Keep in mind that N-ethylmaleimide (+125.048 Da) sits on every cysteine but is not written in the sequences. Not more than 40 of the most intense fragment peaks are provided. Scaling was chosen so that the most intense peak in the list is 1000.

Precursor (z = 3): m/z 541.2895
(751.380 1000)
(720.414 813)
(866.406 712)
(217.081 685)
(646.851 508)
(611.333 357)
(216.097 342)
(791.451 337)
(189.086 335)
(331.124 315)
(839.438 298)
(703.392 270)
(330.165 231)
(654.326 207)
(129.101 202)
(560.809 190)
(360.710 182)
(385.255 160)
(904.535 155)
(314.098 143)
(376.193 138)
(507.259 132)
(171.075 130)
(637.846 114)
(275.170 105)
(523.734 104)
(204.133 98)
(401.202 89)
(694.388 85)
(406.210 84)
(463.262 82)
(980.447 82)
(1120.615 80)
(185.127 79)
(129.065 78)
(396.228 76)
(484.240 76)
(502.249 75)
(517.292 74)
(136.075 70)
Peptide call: SEIATSELAPTHPIR
Reliability: 0.99
Modifications: none
Theoretical neutral mass: 1620.8471 Da
Matched intensity: 53%
Backbone bonds with an ion: 9 of 14
Measured neutral mass: 1620.847 Da
Termini: one end was not made by the enzyme
Residues the ladder does not order: S1-E2, P10-H12, P13-R15
Marked peaks:
(751.380 1000) [?]
(720.414 813) [y6]
(866.406 712) [?]
(217.081 685) [b2]
(646.851 508) [y12^2]
(611.333 357) [y11^2]
(216.097 342) [?]
(791.451 337) [y7]
(189.086 335) [a2]
(331.124 315) [?]
(839.438 298) [?]
(703.392 270) [y13^2]
(330.165 231) [b3]
(654.326 207) [?]
(129.101 202) [?]
(560.809 190) [y10^2]
(360.710 182) [y6^2]
(385.255 160) [y3]
(904.535 155) [y8]
(314.098 143) [?]
(376.193 138) [?]
(507.259 132) [?]
(171.075 130) [?]
(637.846 114) [y12-18^2]
(275.170 105) [?]
(523.734 104) [?]
(204.133 98) [?]
(401.202 89) [b4]
(694.388 85) [y13-18^2]
(406.210 84) [?]
(463.262 82) [?]
(980.447 82) [?]
(1120.615 80) [y10]
(185.127 79) [internal-IA]
(129.065 78) [?]
(396.228 76) [y7^2]
(484.240 76) [b5-18]
(502.249 75) [b5]
(517.292 74) [y9^2]
(136.075 70) [?]

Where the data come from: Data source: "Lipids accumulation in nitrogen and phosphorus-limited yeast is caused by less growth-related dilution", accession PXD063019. Species in the dataset: Yarrowia lipolytica and Rhodotorula toruloides. Recorded for this sample: strain: IFO0880; material: cells; method: label-free data-dependent acquisition, Orbitrap Fusion Lumos. enzyme=trypsin. The spectra were recorded with HCD fragmentation.